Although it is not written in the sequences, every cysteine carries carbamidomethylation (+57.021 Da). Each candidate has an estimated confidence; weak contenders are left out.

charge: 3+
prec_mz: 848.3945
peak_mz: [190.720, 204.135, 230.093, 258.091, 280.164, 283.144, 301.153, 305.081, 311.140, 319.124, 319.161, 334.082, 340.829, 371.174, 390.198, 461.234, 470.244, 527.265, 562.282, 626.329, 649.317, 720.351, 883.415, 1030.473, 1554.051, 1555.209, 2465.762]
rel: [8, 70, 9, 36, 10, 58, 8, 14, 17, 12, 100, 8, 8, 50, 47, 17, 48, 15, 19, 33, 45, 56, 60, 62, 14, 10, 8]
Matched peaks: 204.135 -> y2; 319.161 -> y3; 390.198 -> y4; 461.234 -> y5; 562.282 -> y6; 649.317 -> y7; 720.351 -> y8; 883.415 -> y9; 1030.473 -> y10; 527.265 -> b5; 626.329 -> b6; 301.153 -> y3-H2O; 230.093 -> internal PC-CO; 258.091 -> internal PC; 283.144 -> internal FY-CO; 311.140 -> internal FY; 371.174 -> internal PCL; 470.244 -> internal VPCL
Proposed peptide: GVPCLVSAGNSGDEGIFYASTAAN[+0.9840]GK [good]
Mods: deamidation on N24 | Formula: C108H167N29O40S | Calculated mass: 2542.1646 Da | Share of listed intensity explained: 89% | Cleavages seen: 11 of 25 | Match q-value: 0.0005 | Species: Sordaria macrospora | Neutral mass: 2542.162 Da

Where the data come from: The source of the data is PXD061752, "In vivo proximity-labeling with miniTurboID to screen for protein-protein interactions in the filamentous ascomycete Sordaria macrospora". Species of origin: Sordaria macrospora. The sample: material: mycelium, biotin affinity-enriched proteins; medium: Biomalt maize medium. The digest was prepared with trypsin. Source instrument: Q Exactive HF. Charge deconvolution was applied to those fragments whose charge was readable.